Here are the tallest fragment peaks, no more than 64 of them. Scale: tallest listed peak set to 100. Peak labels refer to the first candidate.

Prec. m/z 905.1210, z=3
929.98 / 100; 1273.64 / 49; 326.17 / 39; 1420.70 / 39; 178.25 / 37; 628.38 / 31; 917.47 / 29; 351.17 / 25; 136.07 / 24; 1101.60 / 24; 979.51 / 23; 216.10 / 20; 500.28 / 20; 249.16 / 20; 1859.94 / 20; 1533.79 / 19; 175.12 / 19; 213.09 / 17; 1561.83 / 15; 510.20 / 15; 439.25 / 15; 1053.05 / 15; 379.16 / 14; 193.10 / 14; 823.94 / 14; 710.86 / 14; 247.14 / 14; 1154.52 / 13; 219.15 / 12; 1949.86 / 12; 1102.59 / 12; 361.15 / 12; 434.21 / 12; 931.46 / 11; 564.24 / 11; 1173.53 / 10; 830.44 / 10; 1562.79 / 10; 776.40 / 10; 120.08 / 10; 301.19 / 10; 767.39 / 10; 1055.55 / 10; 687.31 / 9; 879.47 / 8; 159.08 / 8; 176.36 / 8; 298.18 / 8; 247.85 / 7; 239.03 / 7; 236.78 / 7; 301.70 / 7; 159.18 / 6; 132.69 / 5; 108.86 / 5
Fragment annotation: 175.12 [y1 +R], 500.28 [y4 +PID], 628.38 [y5 +K], 830.44 [y7 +SD], 917.47 [y8 +S], 1101.60 [y10 +AI], 1273.64 [y12 +GD], 1420.70 [y13 +F], 710.86 [y13²⁺], 1533.79 [y14 +L], 767.39 [y14²⁺], 823.94 [y15²⁺ +I], 929.98 [y17²⁺ +PD], 979.51 [y18²⁺ +V], 1053.05 [y19²⁺ +F], 1102.59 [y20²⁺ +V], 159.08 [b2 +SA], 216.10 [b3 +G], 379.16 [b4 +Y], 510.20 [b5 +M], 361.15 [b4-H2O], 351.17 [a4], 213.09 [internal PD], 219.15 [internal VF-CO], 247.14 [internal VF], 326.17 [internal PDI], 439.25 [internal PDIL], 120.08 [imm. F], 136.07 [imm. Y]
Proposed peptide: SAGYMVFVPDILFGDAISSDKPIDR, 99%
Modified residues: none; Theoretical neutral mass: 2712.3469 Da; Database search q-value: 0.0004; Observed mass: 2712.341 Da; Order not fixed by the main ion series: S1-A2, P9-D10, G14-D15, A16-I17, S19-D20, P22-D24

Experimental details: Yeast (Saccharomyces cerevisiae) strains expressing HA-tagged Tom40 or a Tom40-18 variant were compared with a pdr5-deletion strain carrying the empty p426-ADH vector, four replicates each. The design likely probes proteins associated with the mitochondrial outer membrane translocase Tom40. Experimental condition: organism: Saccharomyces cerevisiae. Digestion: trypsin. The peptide ions were fragmented by HCD.